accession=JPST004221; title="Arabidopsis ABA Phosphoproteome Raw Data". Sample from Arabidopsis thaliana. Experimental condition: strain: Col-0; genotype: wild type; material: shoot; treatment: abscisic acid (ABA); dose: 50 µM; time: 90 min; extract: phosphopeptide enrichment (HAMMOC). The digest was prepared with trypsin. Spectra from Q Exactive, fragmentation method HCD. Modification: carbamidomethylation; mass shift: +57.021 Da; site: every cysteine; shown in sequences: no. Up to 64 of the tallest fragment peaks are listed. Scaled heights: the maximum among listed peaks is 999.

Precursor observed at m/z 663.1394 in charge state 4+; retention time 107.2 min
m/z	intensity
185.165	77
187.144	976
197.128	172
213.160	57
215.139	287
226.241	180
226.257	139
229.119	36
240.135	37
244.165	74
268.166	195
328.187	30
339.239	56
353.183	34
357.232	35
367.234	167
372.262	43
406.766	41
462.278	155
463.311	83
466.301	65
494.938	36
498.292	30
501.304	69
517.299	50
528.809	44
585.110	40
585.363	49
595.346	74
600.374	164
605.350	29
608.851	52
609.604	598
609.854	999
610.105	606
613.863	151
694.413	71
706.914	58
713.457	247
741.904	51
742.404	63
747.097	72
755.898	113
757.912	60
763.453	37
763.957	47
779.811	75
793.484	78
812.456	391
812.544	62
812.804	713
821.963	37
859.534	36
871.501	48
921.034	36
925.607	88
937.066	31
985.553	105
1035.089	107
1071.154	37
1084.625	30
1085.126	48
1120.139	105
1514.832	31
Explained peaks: a2 at 187.144, b2-H2O at 197.128, b2 at 215.139, y2 at 244.165, internal PVA at 268.166, internal VVE at 328.187, y6(2+) at 357.232, internal PVAV at 367.234, y3 at 372.262, y7(2+) at 406.766, y8(2+) at 463.311, internal PVAVV at 466.301, y4 at 501.304, internal PVAVVE at 595.346, y5 at 600.374, y22(4+) at 609.604, y22(4+)+i at 609.854, y22(4+)+2i at 610.105, y6 at 713.457, y20(3+) at 747.097, b14-H2O(2+) at 755.898, y13(2+) at 757.912, y14(2+) at 821.963, y15(2+) at 871.501, y16(2+) at 921.034, y8 at 925.607, y17(2+) at 985.553, y18(2+) at 1035.089, y20-H3PO4(2+) at 1071.154, y19(2+) at 1084.625, y19(2+)+i at 1085.126, y20(2+) at 1120.139, y13 at 1514.832
Candidate: TLPVAVVEVVKPES(+79.97)PVLVIVEKPK
Confidence in the match: secure, 99%
Mods: phosphorylation on S14
Molecular formula: C121H210N27O36P
Mass error: +4.4 ppm
Share of listed intensity explained: 66%
Order not shown by the fragments: T1-L2, P3-V4, P12-V16, P23-K24